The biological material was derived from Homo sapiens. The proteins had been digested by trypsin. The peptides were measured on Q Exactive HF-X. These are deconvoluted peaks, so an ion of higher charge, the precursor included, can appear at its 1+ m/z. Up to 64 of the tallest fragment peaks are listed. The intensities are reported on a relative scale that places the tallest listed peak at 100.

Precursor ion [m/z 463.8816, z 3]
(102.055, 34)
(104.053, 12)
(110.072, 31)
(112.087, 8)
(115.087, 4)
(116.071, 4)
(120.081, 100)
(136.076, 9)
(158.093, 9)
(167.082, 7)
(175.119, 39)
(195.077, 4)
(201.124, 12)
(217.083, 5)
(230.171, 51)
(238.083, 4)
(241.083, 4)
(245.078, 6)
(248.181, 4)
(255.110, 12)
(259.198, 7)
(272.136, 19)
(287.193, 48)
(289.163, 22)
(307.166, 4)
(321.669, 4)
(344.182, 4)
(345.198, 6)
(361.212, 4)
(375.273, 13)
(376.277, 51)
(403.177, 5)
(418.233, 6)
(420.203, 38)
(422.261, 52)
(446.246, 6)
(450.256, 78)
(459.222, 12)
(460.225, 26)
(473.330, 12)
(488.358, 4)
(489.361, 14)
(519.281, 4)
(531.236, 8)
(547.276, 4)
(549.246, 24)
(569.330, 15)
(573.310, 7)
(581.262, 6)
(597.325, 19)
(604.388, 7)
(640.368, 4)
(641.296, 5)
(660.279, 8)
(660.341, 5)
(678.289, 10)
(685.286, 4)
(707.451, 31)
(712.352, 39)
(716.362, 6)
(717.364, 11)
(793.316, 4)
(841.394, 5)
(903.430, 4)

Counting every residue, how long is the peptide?
Residues: 9.

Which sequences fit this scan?
[TMT6plex]-GYFDEEMNR [almost certain]

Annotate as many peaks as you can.
175.119 y1 | 289.163 y2 | 420.203 y3 | 549.246 y4 | 678.289 y5 | 793.316 y6 | 287.193 b1 | 450.256 b2 | 597.325 b3 | 712.352 b4 | 841.394 b5 | 158.093 y1-NH3 | 272.136 y2-NH3 | 403.177 y3-NH3 | 531.236 y4-H2O | 660.279 y5-H2O | 259.198 a1 | 422.261 a2 | 569.330 a3 | 217.083 internal DE-CO | 245.078 internal DE | 102.055 immonium E | 104.053 immonium M | 112.087 immonium R-NH3 | 120.081 immonium F | 136.076 immonium Y | 230.171 tag ion

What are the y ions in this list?
y1, y2, y3, y4, y5 and y6.

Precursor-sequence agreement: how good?
The calculated m/z is 463.8817, so the error is -0.3 ppm.